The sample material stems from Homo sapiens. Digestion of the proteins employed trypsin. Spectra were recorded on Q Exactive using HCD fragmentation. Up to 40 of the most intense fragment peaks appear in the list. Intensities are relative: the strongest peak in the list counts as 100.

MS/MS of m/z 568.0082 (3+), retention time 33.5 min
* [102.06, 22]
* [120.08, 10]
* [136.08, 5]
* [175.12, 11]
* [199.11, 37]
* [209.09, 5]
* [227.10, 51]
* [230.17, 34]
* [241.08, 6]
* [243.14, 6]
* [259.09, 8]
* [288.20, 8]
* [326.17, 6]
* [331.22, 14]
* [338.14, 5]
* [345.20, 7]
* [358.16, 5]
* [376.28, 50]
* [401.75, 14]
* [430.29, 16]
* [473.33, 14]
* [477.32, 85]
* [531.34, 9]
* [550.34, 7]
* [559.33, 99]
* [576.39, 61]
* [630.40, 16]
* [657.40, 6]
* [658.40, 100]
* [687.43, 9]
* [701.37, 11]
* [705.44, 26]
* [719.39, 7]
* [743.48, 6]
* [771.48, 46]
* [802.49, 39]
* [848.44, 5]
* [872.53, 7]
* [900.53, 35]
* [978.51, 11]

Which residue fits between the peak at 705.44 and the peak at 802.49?
Taking the difference yields 97.05, in agreement with proline (P), residue mass 97.05.

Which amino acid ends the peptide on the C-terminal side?
K, that is, lysine.

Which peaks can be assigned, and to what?
376.28 (y_1 +K(tmt)), 477.32 (y_2 +T), 576.39 (y_3 +V), 705.44 (y_4 +E), 802.49 (y_5 +P), 401.75 (y_5^2+), 331.22 (b_1 +(tmt)-T), 430.29 (b_2 +V), 559.33 (b_3 +E), 658.40 (b_4 +V), 771.48 (b_5 +L), 900.53 (b_6 +E), 687.43 (y_4-18), 531.34 (a_3), 630.40 (a_4), 872.53 (a_6), 199.11 (internal EP-28), 209.09 (internal EP-18), 227.10 (internal EP), 243.14 (internal LE), 326.17 (internal PEV), 102.06 (Imm-E), 230.17 (whole tag)

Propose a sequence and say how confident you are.
  (tmt)-TVEVLEPEVTK(tmt) 0.99